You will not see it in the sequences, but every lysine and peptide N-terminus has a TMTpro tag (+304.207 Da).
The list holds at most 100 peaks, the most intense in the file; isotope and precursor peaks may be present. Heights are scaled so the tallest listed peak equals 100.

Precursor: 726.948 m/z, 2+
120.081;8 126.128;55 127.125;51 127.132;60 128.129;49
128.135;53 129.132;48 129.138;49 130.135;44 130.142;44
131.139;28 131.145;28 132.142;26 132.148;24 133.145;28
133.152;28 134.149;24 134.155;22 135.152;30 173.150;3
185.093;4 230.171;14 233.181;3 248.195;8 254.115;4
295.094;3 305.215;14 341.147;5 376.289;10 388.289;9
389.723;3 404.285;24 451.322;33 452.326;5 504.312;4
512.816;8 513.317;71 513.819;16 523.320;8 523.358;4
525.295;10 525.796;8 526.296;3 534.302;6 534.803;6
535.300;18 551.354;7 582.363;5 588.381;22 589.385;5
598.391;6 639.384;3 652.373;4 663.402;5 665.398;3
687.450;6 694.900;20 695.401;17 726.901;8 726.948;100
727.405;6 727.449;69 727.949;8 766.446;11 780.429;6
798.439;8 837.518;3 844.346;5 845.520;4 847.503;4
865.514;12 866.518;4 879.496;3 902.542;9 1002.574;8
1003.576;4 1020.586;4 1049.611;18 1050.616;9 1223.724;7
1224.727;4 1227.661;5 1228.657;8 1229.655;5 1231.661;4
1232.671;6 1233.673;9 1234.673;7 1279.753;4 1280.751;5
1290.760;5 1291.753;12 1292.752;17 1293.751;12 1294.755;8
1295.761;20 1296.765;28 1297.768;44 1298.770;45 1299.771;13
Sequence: VFGGTVHK (prob. 99%)
Elemental formula: C55[13C]14H111N13[15N]4O16; Matched intensity: 65%; Backbone bonds with an ion: 7 of 7; From protein: GMP synthase [glutamine-hydrolyzing] (Gmps, Q3THK7); Protein positions: 113-120; Organism: Mus musculus; Observed mass: 1451.881 Da; Stretches of unproven order: none
Interpreted peaks:
y1 451.32
y2 588.38
y3 687.45
y5 845.52
y6 902.54
y7 1049.61
b1 404.29
b2 551.35
b4 665.40
b5 766.45
b6 865.51
b7 1002.57
b6-H2O 847.50
a1 376.29
a2 523.36
a6 837.52
parent++ 726.95
imm. F 120.08
cleaved tag 305.22
tag reporter 126.13
tag reporter 127.13
tag reporter 127.13
tag reporter 128.13
tag reporter 128.14
tag reporter 129.13
tag reporter 129.14
tag reporter 130.14
tag reporter 130.14
tag reporter 131.14
tag reporter 131.15
tag reporter 132.14
tag reporter 132.15
tag reporter 133.15
tag reporter 133.15
tag reporter 134.15
tag reporter 134.16
tag reporter 135.15
y1 isotope 452.33
y2 isotope 589.39
parent++ isotope 727.45
parent++ 2nd isotope 727.95
b6 isotope 866.52
b7 isotope 1003.58
y7 isotope 1050.62

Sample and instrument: The biological material was derived from Mus musculus. Conditions of this sample: run type: fraction series; material: cerebellum; fraction: 30. Peptides were produced with trypsin as the protease. Setup: Orbitrap Exploris 480, HCD.